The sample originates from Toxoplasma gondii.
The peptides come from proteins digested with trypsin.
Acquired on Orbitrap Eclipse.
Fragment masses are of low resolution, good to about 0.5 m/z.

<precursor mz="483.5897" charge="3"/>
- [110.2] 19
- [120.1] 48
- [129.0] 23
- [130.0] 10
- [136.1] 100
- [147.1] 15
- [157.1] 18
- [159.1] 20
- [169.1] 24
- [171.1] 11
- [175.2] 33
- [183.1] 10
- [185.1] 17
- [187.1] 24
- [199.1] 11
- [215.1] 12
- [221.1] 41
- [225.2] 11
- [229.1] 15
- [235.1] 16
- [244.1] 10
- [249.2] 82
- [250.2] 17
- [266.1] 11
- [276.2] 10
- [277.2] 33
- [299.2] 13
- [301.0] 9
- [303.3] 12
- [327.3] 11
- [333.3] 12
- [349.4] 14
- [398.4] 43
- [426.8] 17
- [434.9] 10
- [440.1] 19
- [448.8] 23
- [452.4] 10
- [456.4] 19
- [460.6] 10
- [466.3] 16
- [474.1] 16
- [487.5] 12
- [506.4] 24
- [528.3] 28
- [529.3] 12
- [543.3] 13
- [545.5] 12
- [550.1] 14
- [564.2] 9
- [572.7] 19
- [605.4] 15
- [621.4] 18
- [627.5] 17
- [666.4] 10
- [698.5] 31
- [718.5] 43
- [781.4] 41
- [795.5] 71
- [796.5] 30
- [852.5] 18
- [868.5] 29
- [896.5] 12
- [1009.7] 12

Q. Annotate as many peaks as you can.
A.
ion	m/z
imm H	110.2
imm Y	136.1
y1	175.2
a2	249.2
b2	277.2
y7²⁺	398.4
y8²⁺	448.8
b8-H2O²⁺	452.4
y4	528.3
y4+i	529.3
y5	627.5
y6	698.5
y7	795.5
y7+i	796.5
y8	896.5
y9	1009.7

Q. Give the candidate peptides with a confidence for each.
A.
  LYYLTPAVTHDR (99%)

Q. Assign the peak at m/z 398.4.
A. The ion y7²⁺ gives the peak at m/z 398.4; it corresponds to the last 7 residues (PAVTHDR), charge 2+.

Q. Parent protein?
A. AAA family protein (TGME49_211690, S8GHS9), residues 844 to 855.

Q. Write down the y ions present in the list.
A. y1, y4, y5, y6, y7, y8 and y9.

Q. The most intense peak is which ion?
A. For m/z 136.1, the assignment is imm Y: the immonium ion of tyrosine.